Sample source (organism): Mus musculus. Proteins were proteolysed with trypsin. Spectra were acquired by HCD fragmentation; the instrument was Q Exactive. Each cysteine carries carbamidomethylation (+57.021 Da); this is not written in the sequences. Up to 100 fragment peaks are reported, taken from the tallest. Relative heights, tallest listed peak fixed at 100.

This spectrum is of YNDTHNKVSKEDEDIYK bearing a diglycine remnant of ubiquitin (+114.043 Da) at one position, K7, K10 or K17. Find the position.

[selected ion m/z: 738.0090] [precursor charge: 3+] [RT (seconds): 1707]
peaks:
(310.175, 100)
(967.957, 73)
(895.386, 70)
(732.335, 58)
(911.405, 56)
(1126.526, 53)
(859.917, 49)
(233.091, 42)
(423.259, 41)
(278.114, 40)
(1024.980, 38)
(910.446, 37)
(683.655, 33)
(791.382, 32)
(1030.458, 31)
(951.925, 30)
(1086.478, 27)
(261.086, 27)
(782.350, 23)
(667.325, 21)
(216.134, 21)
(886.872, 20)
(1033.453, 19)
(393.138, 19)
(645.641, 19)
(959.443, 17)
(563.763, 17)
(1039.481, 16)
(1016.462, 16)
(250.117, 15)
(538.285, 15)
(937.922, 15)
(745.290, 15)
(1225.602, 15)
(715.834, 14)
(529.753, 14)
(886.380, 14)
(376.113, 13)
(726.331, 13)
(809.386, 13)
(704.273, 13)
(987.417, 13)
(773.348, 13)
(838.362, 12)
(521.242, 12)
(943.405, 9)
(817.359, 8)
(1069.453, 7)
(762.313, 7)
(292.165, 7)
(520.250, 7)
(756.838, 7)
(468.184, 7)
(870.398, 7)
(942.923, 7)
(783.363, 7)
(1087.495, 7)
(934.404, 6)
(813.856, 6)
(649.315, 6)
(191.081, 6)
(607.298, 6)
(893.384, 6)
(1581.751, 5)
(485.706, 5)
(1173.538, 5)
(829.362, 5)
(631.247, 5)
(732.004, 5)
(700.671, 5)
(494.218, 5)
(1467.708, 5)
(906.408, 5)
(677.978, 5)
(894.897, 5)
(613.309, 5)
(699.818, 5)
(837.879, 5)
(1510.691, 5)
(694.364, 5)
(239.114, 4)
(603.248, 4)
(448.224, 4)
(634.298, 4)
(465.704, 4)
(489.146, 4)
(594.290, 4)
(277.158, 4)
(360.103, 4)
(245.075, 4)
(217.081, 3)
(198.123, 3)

The peptide is YNDTHNK[GG]VSKEDEDIYK; the site is K7. The fragment evidence, y9++ at 563.763, b8+ at 1086.478 and y9+ at 1126.526, agrees with K7 but not with K10. The evidence from y2+ at 310.175, b14++ at 895.386 and y7+ at 911.405 fits K7 and not K17.

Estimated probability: 0.99
Annotation: 198.123 (internal SK-H2O) | 216.134 (internal SK) | 217.081 (internal DT) | 239.114 (internal TH) | 245.075 (internal ED) | 250.117 (a2+) | 261.086 (b2-NH3+) | 278.114 (b2+) | 292.165 (y2-H2O+) | 310.175 (y2+) | 360.103 (internal DED) | 376.113 (b3-NH3+) | 393.138 (b3+) | 423.259 (y3+) | 468.184 (internal NDTH) | 485.706 (b7-NH3++) | 489.146 (internal EDED) | 494.218 (b7++) | 520.250 (y8++) | 538.285 (y4+) | 563.763 (y9++) | 603.248 (a5+) | 607.298 (y14+++) | 613.309 (y10++) | 631.247 (b5+) | 645.641 (y15+++) | 649.315 (y5-H2O+) | 667.325 (y5+) | 683.655 (y16+++) | 715.834 (b11++) | 732.004 (precursor-H2O+++) | 732.335 (precursor-NH3+++) | 745.290 (b6+) | 773.348 (b12++) | 782.350 (y6+) | 791.382 (y12++) | 829.362 (b13-NH3++) | 837.879 (b13++) | 859.917 (y13++) | 886.380 (b14-H2O++) | 886.872 (b14-NH3++) | 893.384 (y7-H2O+) | 895.386 (b14++) | 910.446 (y14++) | 911.405 (y7+) | 942.923 (b15-H2O++) | 943.405 (b15-NH3++) | 951.925 (b15++) | 959.443 (y15-NH3++) | 967.957 (y15++) | 987.417 (b7+) | 1016.462 (y16-NH3++) | 1024.980 (y16++) | 1033.453 (b16++) | 1039.481 (y8+) | 1069.453 (b8-NH3+) | 1086.478 (b8+) | 1126.526 (y9+) | 1173.538 (b9+) | 1225.602 (y10+) | 1467.708 (y11+) | 1581.751 (y12+)